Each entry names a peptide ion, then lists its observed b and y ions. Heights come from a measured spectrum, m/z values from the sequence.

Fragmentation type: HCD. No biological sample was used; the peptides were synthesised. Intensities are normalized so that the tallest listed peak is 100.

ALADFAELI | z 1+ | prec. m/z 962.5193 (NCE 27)
132.1019 3 y1
185.1284 15 b2
245.1860 6 y2
256.1656 7 b3
371.1925 34 b4
374.2286 2 y3
445.2657 3 y4
518.2609 48 b5
589.2980 43 b6
592.3341 3 y5
718.3406 100 b7
831.4247 31 b8

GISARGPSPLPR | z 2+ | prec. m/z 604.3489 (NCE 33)
171.1128 25 b2
175.1190 54 y1
258.1448 21 b3
272.1717 50 y2
329.1819 6 b4
412.2247 12 b9 2+
440.2616 13 y8 2+
475.7802 9 y9 2+
482.3085 18 y4
485.2831 42 b5
519.2961 7 y10 2+
542.3045 11 b6
569.3406 29 y5
666.3933 38 y6
723.4148 100 y7
726.3893 29 b8
936.5261 88 b10
1033.5789 9 b11

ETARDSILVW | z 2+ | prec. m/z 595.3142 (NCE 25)
205.0972 61 y1
304.1656 25 y2
387.1931 3 b7 2+
417.2496 2 y3
443.7351 13 b8 2+
493.2693 5 b9 2+
660.2947 1 b6
773.3788 22 b7
886.4629 74 b8
959.5309 1 y8
985.5313 100 b9

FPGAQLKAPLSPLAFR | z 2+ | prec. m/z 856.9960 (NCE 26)
175.1190 7 y1
245.1284 3 b2
302.1499 2 b3
322.1874 3 y2
373.1870 6 b4
501.2456 19 b5
603.3613 9 y5
614.3297 27 b6
670.9061 7 y12 2+
690.3933 6 y6
706.4246 7 y13 2+
734.9354 23 y14 2+
742.4246 39 b7
783.4617 42 y15 2+
803.4774 1 y7
813.4617 47 b8
900.5302 100 y8
971.5673 77 y9
1023.5986 4 b10
1099.6622 43 y10
1110.6306 5 b11
1212.7463 21 y11
1340.8049 6 y12
1468.8634 6 y14
1538.8729 2 b15

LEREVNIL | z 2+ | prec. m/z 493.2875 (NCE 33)
132.1019 19 y1
243.1339 3 b2
245.1860 10 y2
314.1767 2 b5 2+
371.1981 7 b6 2+
399.2350 2 b3
427.7402 2 b7 2+
528.2776 6 b4
627.3461 13 b5
741.3890 100 b6
743.4410 2 y6
854.4730 15 b7
872.4836 2 y7

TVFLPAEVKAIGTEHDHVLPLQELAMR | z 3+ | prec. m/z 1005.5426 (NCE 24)
175.1190 5 y1
201.1234 16 b2
348.1918 51 b3
461.2758 14 b4
653.8687 7 y11 2+
779.9116 4 y13 2+
844.4329 4 y14 2+
854.9489 4 b16 2+
923.4783 12 b17 2+
957.5186 18 y8
973.0125 12 b18 2+
980.0095 2 y17 2+
1015.5280 9 y18 2+
1029.5546 14 b19 2+
1070.6027 12 y9
1079.5756 9 y19 2+
1129.1097 7 y20 2+
1169.6929 7 b11
1193.6310 2 y21 2+
1229.1495 7 y22 2+
1277.6759 100 y23 2+
1306.7300 5 y11
1334.2180 9 y24 2+
1407.7522 14 y25 2+
1421.7570 2 y12

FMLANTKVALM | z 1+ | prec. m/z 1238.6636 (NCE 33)
279.1162 100 b2
392.2002 68 b3
463.2374 29 b4
561.3429 18 y5
577.2803 16 b5
678.3279 31 b6
806.4229 11 b7
905.4913 70 b8
976.5284 42 b9
1089.6125 6 b10

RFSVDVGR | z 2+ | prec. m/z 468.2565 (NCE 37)
175.1190 42 y1
232.1404 5 y2
304.1768 2 b2
331.2088 100 y3
391.2088 4 b3
446.2358 4 y4
490.2773 7 b4
545.3042 3 y5
605.3042 84 b5
632.3362 15 y6
704.3726 5 b6
761.3940 7 b7
779.4046 22 y7

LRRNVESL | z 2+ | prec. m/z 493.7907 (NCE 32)
132.1019 6 y1
219.1339 12 y2
270.6719 4 b4 2+
320.2061 2 b5 2+
384.7274 13 b6 2+
428.2434 6 b7 2+
437.2487 100 y7 2+
717.3890 3 y6